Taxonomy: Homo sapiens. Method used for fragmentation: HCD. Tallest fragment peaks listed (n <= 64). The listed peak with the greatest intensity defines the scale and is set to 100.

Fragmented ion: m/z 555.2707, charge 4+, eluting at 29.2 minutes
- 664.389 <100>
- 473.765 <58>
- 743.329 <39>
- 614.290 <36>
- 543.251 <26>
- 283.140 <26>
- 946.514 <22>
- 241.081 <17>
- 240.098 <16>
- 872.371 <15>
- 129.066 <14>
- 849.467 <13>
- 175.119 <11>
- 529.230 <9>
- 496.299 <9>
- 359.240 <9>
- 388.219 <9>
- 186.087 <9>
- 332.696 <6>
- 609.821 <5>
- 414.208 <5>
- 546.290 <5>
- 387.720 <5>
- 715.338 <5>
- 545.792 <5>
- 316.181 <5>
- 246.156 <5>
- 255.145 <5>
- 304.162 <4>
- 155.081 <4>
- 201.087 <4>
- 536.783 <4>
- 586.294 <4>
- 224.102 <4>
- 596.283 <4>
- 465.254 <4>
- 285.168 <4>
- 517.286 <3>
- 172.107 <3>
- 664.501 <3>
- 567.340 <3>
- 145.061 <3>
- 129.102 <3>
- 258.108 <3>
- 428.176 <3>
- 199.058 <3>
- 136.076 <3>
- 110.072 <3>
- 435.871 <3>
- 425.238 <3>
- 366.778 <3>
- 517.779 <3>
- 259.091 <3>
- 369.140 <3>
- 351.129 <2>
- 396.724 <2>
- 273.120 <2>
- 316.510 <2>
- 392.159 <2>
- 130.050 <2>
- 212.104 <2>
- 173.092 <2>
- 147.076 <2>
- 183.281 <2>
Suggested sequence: RQEEAEEQGAGSPGQPAHLAR (very strong)
Modified residues: none
Calculated mass: 2217.0523 Da
Matched intensity: 90%
From protein: Pleckstrin homology domain-containing family F member 1 (PLEKHF1, Q96S99)
Residues whose order the peaks leave open: R1-Q2
Interpreted peaks:
  175.119 y1
  246.156 y2
  359.240 y3
  496.299 y4
  567.340 y5
  664.389 y6
  332.696 y6^2
  396.724 y7^2
  849.467 y8
  425.238 y8^2
  946.514 y9
  473.765 y9^2
  316.181 y9^3
  517.286 y10^2
  545.792 y11^2
  609.821 y13^2
  285.168 b2
  414.208 b3
  543.251 b4
  614.290 b5
  743.329 b6
  872.371 b7
  529.230 b9^2
  388.219 y7-NH3^2
  465.254 y9-NH3^2
  536.783 y11-H2O^2
  596.283 b5-H2O
  428.176 b7-NH3^2
  586.294 a5
  715.338 a6
  129.066 int GA
  145.061 int GS
  155.081 int PG
  173.092 int EA-CO
  186.087 int QG
  201.087 int EA
  240.098 int QE-H2O
  241.081 int EE-H2O
  258.108 int QE
  259.091 int EE
  273.120 int GAGS
  283.140 int PGQ
  110.072 imm. H
  546.290 y11^2 M+1